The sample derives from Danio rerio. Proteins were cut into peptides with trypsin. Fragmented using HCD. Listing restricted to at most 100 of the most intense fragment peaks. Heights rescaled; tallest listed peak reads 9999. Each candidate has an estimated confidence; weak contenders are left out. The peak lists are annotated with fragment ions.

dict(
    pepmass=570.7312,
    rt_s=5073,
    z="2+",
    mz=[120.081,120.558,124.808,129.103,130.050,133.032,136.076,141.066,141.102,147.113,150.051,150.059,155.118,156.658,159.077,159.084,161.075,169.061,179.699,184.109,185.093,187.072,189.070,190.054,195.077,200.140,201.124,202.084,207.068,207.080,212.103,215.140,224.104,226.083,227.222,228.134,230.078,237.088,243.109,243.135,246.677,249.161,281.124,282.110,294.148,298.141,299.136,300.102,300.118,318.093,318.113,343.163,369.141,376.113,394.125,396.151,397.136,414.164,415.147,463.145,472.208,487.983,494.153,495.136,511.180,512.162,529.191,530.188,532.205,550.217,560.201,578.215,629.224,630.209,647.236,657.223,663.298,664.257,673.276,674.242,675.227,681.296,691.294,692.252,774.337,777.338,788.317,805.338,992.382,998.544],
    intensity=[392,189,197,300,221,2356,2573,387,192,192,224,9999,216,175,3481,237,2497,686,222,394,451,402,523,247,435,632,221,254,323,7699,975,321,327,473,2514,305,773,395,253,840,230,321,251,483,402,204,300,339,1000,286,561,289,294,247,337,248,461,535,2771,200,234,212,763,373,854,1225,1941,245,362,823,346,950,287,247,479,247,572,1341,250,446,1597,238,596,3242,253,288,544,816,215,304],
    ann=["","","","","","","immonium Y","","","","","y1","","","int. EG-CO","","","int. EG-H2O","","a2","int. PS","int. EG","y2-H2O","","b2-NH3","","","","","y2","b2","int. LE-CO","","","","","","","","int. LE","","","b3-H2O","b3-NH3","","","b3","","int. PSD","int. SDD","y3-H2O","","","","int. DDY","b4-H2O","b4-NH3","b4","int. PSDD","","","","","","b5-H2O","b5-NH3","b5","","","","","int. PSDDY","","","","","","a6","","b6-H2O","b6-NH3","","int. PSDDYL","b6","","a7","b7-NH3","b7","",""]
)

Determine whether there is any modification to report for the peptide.
The answer is no.

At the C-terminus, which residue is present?
M (methionine).

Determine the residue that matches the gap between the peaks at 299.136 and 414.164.
With a residue mass of 115.027, aspartate (D) matches the gap of 115.028.

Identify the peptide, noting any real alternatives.
1. NPSDDYLEGM (prob. 99%)

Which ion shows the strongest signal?
That's y1 at m/z 150.059, in other words the last residue (M), charge 1+.

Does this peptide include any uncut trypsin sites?
No.